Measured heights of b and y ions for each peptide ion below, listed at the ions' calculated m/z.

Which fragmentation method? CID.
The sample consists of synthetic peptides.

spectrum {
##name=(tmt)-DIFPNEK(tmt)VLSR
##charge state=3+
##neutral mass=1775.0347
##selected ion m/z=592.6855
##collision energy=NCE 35
* 175.119|11 [y1]
* 188.121|2 [y3(2+)]
* 262.151|3 [y2]
* 345.197|42 [b1]
* 375.235|4 [y3]
* 416.284|57 [y5(2+)]
* 458.281|38 [b2]
* 474.303|11 [y4]
* 480.806|5 [y6(2+)]
* 537.827|4 [y7(2+)]
* 586.353|62 [y8(2+)]
* 605.350|54 [b3]
* 651.877|81 [b7(2+)]
* 659.888|45 [y9(2+)]
* 701.411|80 [b8(2+)]
* 702.402|10 [b4]
* 716.430|100 [y10(2+)]
* 757.953|77 [b9(2+)]
* 801.469|96 [b10(2+)]
* 816.445|7 [b5]
* 831.561|4 [y5]
* 945.488|19 [b6]
* 960.604|2 [y6]
* 1074.647|1 [y7]
* 1171.700|9 [y8]
* 1318.768|1 [y9]
}

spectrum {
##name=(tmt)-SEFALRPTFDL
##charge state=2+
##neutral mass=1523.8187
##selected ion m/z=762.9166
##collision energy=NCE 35
* 317.202|2 [b1]
* 446.245|6 [b2]
* 467.271|8 [b6(2+)]
* 566.322|2 [b8(2+)]
* 592.298|5 [y5]
* 593.313|5 [b3]
* 639.856|3 [b9(2+)]
* 664.350|7 [b4]
* 697.369|100 [b10(2+)]
* 748.399|2 [y6]
* 777.434|5 [b5]
* 861.483|2 [y7]
* 932.520|3 [y8]
* 933.536|6 [b6]
* 1079.588|7 [y9]
* 1208.631|2 [y10]
}

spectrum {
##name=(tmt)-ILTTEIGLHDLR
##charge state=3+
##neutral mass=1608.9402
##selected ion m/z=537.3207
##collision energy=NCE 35
* 175.119|2 [y1]
* 270.648|12 [y4(2+)]
* 288.203|51 [y2]
* 327.190|4 [y5(2+)]
* 343.254|1 [b1]
* 355.701|7 [y6(2+)]
* 403.230|6 [y3]
* 412.243|12 [y7(2+)]
* 456.338|2 [b2]
* 476.764|1 [y8(2+)]
* 557.386|4 [b3]
* 604.366|9 [b9(2+)]
* 634.354|1 [y11(2+)]
* 653.373|9 [y5]
* 658.434|4 [b4]
* 661.880|100 [b10(2+)]
* 710.394|24 [y6]
* 718.422|3 [b11(2+)]
* 787.476|26 [b5]
* 823.478|3 [y7]
* 900.560|4 [b6]
* 957.582|8 [b7]
* 1070.666|3 [b8]
}

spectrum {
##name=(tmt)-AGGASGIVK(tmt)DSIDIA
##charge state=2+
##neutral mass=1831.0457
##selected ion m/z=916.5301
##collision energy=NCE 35
* 415.250|1 [b3]
* 486.287|2 [b4]
* 573.319|1 [b5]
* 600.379|4 [b9(2+)]
* 630.341|2 [b6]
* 657.893|26 [b10(2+)]
* 701.409|7 [b11(2+)]
* 743.425|6 [b7]
* 757.951|7 [b12(2+)]
* 766.430|2 [y14(2+)]
* 815.464|100 [b13(2+)]
* 842.493|3 [b8]
* 872.006|28 [b14(2+)]
* 990.567|2 [y7]
* 1089.635|3 [y8]
* 1259.741|1 [y10]
* 1346.773|1 [y11]
* 1474.831|1 [y13]
* 1531.853|1 [y14]
}

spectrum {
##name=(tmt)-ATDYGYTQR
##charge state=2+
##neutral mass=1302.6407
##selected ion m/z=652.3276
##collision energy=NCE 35
* 301.207|4 [b1]
* 303.178|2 [y2]
* 402.255|5 [b2]
* 404.225|2 [y3]
* 517.282|100 [b3]
* 567.289|1 [y4]
* 624.310|4 [y5]
* 680.345|4 [b4]
* 737.367|7 [b5]
* 787.373|57 [y6]
* 900.430|7 [b6]
* 902.400|8 [y7]
* 1001.478|3 [b7]
* 1003.448|6 [y8]
* 1129.536|4 [b8]
}

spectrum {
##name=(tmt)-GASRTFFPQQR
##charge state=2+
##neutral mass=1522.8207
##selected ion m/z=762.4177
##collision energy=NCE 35
* 287.192|7 [b1]
* 303.178|7 [y2]
* 358.229|7 [b2]
* 425.243|3 [b6(2+)]
* 445.261|7 [b3]
* 498.777|3 [b7(2+)]
* 528.289|41 [y4]
* 547.303|7 [b8(2+)]
* 583.807|7 [y9(2+)]
* 601.362|24 [b4]
* 611.333|17 [b9(2+)]
* 619.325|21 [y10(2+)]
* 675.357|100 [y5]
* 702.410|7 [b5]
* 822.426|24 [y6]
* 849.478|17 [b6]
* 923.473|45 [y7]
* 996.546|48 [b7]
* 1221.658|17 [b9]
* 1349.716|72 [b10]
}

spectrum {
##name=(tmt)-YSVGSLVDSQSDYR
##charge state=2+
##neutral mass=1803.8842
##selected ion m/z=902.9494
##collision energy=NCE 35
* 338.182|63 [y2]
* 393.234|17 [b1]
* 453.209|2 [y3]
* 480.266|19 [b2]
* 485.217|2 [y8(2+)]
* 540.241|4 [y4]
* 579.334|11 [b3]
* 585.275|1 [y10(2+)]
* 636.355|11 [b4]
* 663.320|1 [y12(2+)]
* 668.300|2 [y5]
* 706.836|3 [y13(2+)]
* 723.387|11 [b5]
* 755.332|100 [y6]
* 836.472|21 [b6]
* 870.359|29 [y7]
* 935.540|27 [b7]
* 969.427|11 [y8]
* 1050.567|98 [b8]
* 1082.511|9 [y9]
* 1137.599|6 [b9]
* 1169.543|5 [y10]
* 1226.565|26 [y11]
* 1265.657|5 [b10]
* 1325.633|11 [y12]
* 1352.690|3 [b11]
* 1412.665|16 [y13]
* 1467.716|62 [b12]
* 1630.780|6 [b13]
}

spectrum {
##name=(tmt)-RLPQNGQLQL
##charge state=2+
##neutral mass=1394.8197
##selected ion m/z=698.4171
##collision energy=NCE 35
* 260.160|3 [y2]
* 373.245|2 [y3]
* 386.271|18 [b1]
* 419.758|7 [b5(2+)]
* 448.269|4 [b6(2+)]
* 499.355|14 [b2]
* 512.298|54 [b7(2+)]
* 558.325|1 [y5]
* 568.841|32 [b8(2+)]
* 596.408|2 [b3]
* 632.870|100 [b9(2+)]
* 672.367|2 [y6]
* 724.467|9 [b4]
* 838.510|9 [b5]
* 895.531|5 [b6]
* 897.479|18 [y8]
* 1010.563|7 [y9]
* 1023.590|17 [b7]
* 1136.674|20 [b8]
}

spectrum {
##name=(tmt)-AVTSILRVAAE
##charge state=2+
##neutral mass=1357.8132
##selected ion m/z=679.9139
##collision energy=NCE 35
* 219.098|2 [y2]
* 273.156|14 [y5(2+)]
* 301.207|36 [b1]
* 400.276|30 [b2]
* 485.816|75 [b7(2+)]
* 501.323|18 [b3]
* 535.350|22 [b8(2+)]
* 545.304|10 [y5]
* 570.869|62 [b9(2+)]
* 588.355|22 [b4]
* 606.387|100 [b10(2+)]
* 658.388|53 [y6]
* 701.440|64 [b5]
* 771.472|9 [y7]
* 814.524|26 [b6]
* 858.504|28 [y8]
* 959.552|65 [y9]
* 970.625|3 [b7]
* 1058.620|58 [y10]
* 1069.693|1 [b8]
* 1140.730|3 [b9]
* 1211.767|2 [b10]
}

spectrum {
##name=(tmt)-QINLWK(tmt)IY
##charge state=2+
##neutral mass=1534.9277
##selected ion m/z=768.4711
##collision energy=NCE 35
* 358.229|22 [b1]
* 471.313|12 [b2]
* 585.356|16 [b3]
* 621.392|77 [b6(2+)]
* 652.423|18 [y3]
* 677.934|100 [b7(2+)]
* 698.440|20 [b4]
* 838.502|20 [y4]
* 884.519|16 [b5]
* 951.586|8 [y5]
* 1065.629|24 [y6]
* 1178.714|20 [y7]
}

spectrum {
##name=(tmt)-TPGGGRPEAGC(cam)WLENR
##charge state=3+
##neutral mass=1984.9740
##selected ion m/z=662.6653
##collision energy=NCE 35
* 289.162|19 [y2]
* 331.218|16 [b1]
* 359.188|1 [y5(2+)]
* 378.222|15 [b6(2+)]
* 418.204|3 [y3]
* 426.748|1 [b7(2+)]
* 439.203|1 [y6(2+)]
* 485.292|3 [b3]
* 491.269|16 [b8(2+)]
* 526.788|2 [b9(2+)]
* 531.289|4 [y4]
* 542.314|4 [b4]
* 555.299|5 [b10(2+)]
* 567.753|3 [y9(2+)]
* 599.335|9 [b5]
* 616.280|9 [y10(2+)]
* 635.314|26 [b11(2+)]
* 694.330|2 [y11(2+)]
* 717.368|5 [y5]
* 722.841|2 [y12(2+)]
* 728.354|10 [b12(2+)]
* 751.352|1 [y13(2+)]
* 755.436|3 [b6]
* 779.863|3 [y14(2+)]
* 784.896|13 [b13(2+)]
* 828.389|100 [y15(2+)]
* 849.417|51 [b14(2+)]
* 852.489|1 [b7]
* 877.398|5 [y6]
* 906.438|25 [b15(2+)]
* 934.420|6 [y7]
* 1005.457|10 [y8]
* 1231.552|11 [y10]
}

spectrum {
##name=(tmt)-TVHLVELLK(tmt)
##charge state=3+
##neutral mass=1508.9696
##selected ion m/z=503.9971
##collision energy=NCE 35
* 284.176|16 [b3(2+)]
* 340.718|34 [b4(2+)]
* 376.276|46 [y1]
* 390.252|18 [b5(2+)]
* 430.286|4 [b2]
* 454.774|100 [b6(2+)]
* 489.360|33 [y2]
* 511.316|46 [b7(2+)]
* 567.345|24 [b3]
* 602.444|17 [y3]
* 680.429|6 [b4]
* 731.486|23 [y4]
* 779.498|2 [b5]
* 830.555|5 [y5]
}

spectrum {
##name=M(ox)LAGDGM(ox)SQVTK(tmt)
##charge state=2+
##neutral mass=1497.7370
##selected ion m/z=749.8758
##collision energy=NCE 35
* 261.127|14 [b2]
* 332.164|17 [b3]
* 376.276|41 [y1]
* 389.185|2 [b4]
* 469.763|1 [y6(2+)]
* 477.323|100 [y2]
* 498.273|3 [y7(2+)]
* 504.212|17 [b5]
* 555.787|2 [y8(2+)]
* 561.234|3 [b6]
* 576.392|58 [y3]
* 584.297|8 [y9(2+)]
* 619.816|72 [y10(2+)]
* 676.358|8 [y11(2+)]
* 704.450|28 [y4]
* 708.269|11 [b7]
* 791.482|55 [y5]
* 795.301|4 [b8]
* 923.360|11 [b9]
* 938.518|10 [y6]
* 995.539|43 [y7]
* 1022.428|20 [b10]
* 1110.566|10 [y8]
* 1123.476|10 [b11]
* 1167.588|48 [y9]
* 1238.625|15 [y10]
}

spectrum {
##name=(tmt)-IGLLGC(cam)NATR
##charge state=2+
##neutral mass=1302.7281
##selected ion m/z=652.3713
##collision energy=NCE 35
* 276.167|2 [y2]
* 343.254|36 [b1]
* 347.204|3 [y3]
* 400.276|24 [b2]
* 461.247|5 [y4]
* 513.360|47 [b3]
* 621.277|32 [y5]
* 626.444|49 [b4]
* 678.299|44 [y6]
* 683.465|14 [b5]
* 791.383|35 [y7]
* 843.496|10 [b6]
* 904.467|12 [y8]
* 957.539|14 [b7]
* 961.488|100 [y9]
* 1028.576|21 [b8]
* 1129.624|22 [b9]
}